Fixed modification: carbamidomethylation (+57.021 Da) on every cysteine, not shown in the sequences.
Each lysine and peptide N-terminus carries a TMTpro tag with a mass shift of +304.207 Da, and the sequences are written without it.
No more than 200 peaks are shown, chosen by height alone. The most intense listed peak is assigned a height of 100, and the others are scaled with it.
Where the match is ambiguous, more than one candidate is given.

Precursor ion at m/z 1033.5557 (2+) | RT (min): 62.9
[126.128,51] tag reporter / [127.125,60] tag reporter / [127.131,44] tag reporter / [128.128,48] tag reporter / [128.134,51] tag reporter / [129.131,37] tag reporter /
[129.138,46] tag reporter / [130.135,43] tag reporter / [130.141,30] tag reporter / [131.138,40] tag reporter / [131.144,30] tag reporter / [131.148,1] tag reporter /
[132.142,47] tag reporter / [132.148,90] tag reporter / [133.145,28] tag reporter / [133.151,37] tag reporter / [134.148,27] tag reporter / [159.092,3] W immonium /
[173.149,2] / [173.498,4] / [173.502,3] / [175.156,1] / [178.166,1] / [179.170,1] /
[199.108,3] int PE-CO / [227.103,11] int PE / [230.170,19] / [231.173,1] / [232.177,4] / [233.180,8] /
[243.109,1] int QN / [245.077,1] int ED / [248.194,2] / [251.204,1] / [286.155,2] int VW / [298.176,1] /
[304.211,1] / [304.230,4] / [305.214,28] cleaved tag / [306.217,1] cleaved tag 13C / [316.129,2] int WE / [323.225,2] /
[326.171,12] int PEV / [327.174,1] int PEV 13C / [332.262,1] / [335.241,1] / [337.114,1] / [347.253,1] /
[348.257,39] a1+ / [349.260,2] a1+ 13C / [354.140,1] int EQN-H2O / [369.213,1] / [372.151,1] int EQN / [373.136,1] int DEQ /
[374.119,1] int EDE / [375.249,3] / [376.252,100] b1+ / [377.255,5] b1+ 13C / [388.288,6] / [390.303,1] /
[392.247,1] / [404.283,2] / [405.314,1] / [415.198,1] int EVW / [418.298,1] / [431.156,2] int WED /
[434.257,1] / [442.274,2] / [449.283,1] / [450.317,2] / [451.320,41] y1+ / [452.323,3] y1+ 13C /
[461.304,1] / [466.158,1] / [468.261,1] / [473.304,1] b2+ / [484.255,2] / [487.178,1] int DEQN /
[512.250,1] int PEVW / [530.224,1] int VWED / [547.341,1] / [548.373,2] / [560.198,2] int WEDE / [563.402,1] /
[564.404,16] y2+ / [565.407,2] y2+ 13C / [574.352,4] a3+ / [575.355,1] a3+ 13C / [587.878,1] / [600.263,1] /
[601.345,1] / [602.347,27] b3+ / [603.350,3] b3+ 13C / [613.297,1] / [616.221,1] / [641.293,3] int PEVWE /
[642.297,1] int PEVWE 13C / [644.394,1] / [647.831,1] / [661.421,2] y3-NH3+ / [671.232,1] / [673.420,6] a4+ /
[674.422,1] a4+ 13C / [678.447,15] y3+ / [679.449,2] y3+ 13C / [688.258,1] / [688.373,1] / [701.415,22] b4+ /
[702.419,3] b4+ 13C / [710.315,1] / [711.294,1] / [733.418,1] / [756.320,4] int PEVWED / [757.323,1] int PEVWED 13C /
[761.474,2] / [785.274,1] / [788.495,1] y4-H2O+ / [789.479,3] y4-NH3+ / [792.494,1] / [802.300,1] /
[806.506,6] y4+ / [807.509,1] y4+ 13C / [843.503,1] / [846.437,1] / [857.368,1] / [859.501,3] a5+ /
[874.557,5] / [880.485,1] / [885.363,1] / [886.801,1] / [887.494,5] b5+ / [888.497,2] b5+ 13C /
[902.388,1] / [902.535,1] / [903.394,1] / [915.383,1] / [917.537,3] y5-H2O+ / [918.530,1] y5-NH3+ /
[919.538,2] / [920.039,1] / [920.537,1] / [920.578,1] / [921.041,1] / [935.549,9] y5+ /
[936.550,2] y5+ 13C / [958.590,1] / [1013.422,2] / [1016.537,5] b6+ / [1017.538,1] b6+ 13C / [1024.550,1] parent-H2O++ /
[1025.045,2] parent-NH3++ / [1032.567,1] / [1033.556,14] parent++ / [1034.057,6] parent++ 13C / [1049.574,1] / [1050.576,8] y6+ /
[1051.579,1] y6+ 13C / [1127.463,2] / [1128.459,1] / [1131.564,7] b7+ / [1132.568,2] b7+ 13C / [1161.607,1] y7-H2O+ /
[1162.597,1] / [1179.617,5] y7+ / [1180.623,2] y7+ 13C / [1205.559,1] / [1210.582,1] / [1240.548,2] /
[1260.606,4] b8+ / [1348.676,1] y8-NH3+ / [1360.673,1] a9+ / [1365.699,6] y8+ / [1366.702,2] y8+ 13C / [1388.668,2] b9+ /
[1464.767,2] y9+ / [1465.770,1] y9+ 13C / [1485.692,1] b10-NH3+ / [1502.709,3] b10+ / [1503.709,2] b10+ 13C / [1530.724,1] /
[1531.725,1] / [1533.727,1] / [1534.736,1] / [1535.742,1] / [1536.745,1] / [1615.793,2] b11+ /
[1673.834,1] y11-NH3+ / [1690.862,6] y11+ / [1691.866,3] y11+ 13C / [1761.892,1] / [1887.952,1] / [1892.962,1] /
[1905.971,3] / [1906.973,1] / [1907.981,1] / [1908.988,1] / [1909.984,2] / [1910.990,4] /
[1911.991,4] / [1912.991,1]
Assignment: APEVWEDEQNLK
Est. probability: 0.99
Other possibilities: nothing close
Modified residues: only the fixed ones
Monoisotopic mass: 2065.0977 Da
Cleavages seen: 11 of 11
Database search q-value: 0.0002
From protein: Receptor-type tyrosine-protein phosphatase N2 (Ptprn2, Q63475)
Taxon: Rattus norvegicus
Measured neutral mass: 2065.097 Da

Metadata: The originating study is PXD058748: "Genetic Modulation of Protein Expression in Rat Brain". In terms of species, the sample is from Rattus norvegicus. Experimental condition: material: whole brain. Digested with trypsin. These are HCD spectra acquired on Orbitrap Fusion.